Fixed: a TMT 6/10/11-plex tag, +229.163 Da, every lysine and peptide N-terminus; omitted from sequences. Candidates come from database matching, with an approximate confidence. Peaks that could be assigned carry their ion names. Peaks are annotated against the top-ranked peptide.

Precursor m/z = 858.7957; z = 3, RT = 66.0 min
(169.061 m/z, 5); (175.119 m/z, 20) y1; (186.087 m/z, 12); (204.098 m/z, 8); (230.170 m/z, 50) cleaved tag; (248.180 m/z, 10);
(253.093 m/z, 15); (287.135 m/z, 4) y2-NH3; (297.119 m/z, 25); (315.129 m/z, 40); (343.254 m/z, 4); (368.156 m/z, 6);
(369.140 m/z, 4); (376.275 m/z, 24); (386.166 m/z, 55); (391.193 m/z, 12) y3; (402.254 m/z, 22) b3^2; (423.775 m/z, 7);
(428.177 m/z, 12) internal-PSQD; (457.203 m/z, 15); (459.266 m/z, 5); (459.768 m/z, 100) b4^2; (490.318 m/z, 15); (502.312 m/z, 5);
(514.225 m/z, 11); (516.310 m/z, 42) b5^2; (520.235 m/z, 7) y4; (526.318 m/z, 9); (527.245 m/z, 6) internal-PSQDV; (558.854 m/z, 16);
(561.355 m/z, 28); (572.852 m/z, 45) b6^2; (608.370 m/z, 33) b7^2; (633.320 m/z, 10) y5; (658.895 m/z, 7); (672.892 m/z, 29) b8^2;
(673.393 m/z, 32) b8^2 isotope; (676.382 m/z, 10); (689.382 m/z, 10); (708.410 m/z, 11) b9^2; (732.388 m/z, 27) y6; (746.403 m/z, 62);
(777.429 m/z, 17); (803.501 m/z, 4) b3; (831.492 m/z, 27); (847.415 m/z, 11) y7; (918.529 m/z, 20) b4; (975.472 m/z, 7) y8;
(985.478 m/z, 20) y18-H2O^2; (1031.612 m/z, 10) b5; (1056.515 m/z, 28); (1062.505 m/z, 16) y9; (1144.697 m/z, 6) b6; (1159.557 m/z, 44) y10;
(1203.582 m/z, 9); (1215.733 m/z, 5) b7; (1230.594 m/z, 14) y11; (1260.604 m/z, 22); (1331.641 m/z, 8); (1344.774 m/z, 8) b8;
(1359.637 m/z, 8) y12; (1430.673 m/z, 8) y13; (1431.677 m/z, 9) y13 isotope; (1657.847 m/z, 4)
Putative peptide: KTDDLLAEAPSQDVIESER [0.99]
Theoretical neutral mass: 2573.3590 Da
Precursor error: +2.4 ppm
Share of listed intensity explained: 56%
Bonds covered: 15 of 18
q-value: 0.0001
Protein match: Ribosome biogenesis protein BOP1 homolog (CG5033, Q7K0Y1)
Protein positions: 528-546
Residues the ladder does not order: K1-D3, S17-E18

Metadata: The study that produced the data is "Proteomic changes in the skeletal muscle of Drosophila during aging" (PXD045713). Sample: Drosophila melanogaster. Sample conditions: run type: fraction series; strain: w1118; material: thorax (skeletal muscle), male; mixed conditions: age 1 week and 8 weeks; fraction: 6. Digested with trypsin. Note that the data were acquired on Orbitrap Fusion with HCD fragmentation.